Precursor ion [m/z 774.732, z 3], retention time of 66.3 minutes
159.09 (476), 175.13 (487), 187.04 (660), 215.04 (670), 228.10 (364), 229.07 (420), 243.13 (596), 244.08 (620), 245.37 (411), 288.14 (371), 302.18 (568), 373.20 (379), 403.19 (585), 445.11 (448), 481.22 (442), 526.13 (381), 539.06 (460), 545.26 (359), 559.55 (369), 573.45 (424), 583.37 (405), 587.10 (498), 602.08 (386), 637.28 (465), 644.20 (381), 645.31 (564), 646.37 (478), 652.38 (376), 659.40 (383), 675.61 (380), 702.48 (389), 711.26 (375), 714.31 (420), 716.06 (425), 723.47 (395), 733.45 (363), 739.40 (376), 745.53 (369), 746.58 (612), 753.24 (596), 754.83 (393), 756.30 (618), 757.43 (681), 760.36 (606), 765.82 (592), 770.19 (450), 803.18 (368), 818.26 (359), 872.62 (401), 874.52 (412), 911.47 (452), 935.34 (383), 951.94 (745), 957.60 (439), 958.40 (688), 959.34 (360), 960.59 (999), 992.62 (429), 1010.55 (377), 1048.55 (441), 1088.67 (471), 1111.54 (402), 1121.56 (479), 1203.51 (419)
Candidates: {"DGTEVADKAAYLQSLNSADLLK": "99%"}
Molecular formula: C100H164N26O37
Intensity explained: 18%
Bond coverage: 9 of 21
Residues the ladder does not order: D1-E4, V5-D7, K8-A10, S14-L15, S17-D19, L20-K22
Peak identities: y3 = 373.20, b4 = 403.19, y6 = 646.37, y7 = 760.36, y15^2 = 818.26, b10 = 958.40, b10 13C = 959.34, y9 = 960.59, y10 = 1088.67, b11 = 1121.56

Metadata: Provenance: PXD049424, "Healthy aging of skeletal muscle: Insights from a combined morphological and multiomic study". Sample source (organism): Homo sapiens. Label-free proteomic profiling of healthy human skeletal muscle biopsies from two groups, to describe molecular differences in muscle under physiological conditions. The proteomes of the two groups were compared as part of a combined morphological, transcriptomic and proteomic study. Protein digestion was performed with trypsin. Measured on Orbitrap Fusion Lumos (HCD). Expect fragment mass errors of up to 0.5 m/z.